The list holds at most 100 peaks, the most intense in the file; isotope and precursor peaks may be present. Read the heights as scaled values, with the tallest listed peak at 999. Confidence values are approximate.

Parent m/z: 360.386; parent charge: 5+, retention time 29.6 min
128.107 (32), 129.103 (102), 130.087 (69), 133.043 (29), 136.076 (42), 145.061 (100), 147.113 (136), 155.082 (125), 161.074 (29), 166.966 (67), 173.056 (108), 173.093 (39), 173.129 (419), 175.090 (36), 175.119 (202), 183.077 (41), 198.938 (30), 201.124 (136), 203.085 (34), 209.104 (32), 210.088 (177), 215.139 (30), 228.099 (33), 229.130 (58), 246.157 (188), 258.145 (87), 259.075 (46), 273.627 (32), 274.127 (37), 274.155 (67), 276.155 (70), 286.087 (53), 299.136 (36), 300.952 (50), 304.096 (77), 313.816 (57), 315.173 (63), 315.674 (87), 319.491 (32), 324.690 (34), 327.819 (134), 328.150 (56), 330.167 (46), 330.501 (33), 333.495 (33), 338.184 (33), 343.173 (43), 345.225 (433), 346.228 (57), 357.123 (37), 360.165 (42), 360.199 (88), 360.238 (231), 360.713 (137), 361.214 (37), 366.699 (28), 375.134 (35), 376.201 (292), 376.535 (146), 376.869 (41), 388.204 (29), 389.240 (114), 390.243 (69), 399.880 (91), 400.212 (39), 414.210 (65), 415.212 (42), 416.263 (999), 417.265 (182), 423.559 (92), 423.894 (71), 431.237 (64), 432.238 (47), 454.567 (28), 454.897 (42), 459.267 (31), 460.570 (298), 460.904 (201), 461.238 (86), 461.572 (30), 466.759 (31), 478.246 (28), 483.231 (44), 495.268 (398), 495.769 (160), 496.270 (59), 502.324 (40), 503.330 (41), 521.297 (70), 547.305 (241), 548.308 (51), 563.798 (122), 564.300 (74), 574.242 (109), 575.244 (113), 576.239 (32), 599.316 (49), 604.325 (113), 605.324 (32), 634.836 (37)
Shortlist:
- TVEAEAAHGTVTRHYR	0.99
Molecular formula: C76H120N26O25 | Monoisotopic mass: 1796.8918 Da | Intensity explained: 28% | Bond coverage: 10 of 15 | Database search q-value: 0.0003 | Protein match: Isocitrate dehydrogenase [NADP] cytoplasmic (Idh1, O88844) | Measured neutral mass: 1796.894 Da | Order not fixed by the main ion series: T1-V2, A4-E5, T10-V11, T12-H14
Peak labels: y1 at 175.119, y2 at 338.184, y5^2 at 366.699, y7^2 at 466.759, y8^2 at 495.268, y9^2 at 563.798, y9^3 at 376.201, y10^2 at 599.316, y10^3 at 399.880, y11^2 at 634.836, y11^3 at 423.559, b2 at 201.124, b3 at 330.167, a2 at 173.129, int(GTV) at 258.145, Imm-Y at 136.076, y9^3+i at 376.535, y9^3+2i at 376.869, y10^3+i at 400.212, y11^3+i at 423.894, y8^2+i at 495.769, y8^2+2i at 496.270, y9^2+i at 564.300
Probable second peptide in the scan: ARDAC[Carbamidomethyl]IIEK/3 at m/z 359.19, with y1 at 147.113, y2 at 276.155, b3 at 343.173, y3 at 389.240, b4 at 414.210, y4 at 502.324, b5 at 574.242

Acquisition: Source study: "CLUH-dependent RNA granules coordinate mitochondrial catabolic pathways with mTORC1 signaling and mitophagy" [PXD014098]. Biological source: Mus musculus. Experimental condition: material: primary hepatocytes; genotype: liver-specific Cluh knockout. Proteolysis: trypsin. Instrument: Q Exactive; fragmentation: HCD.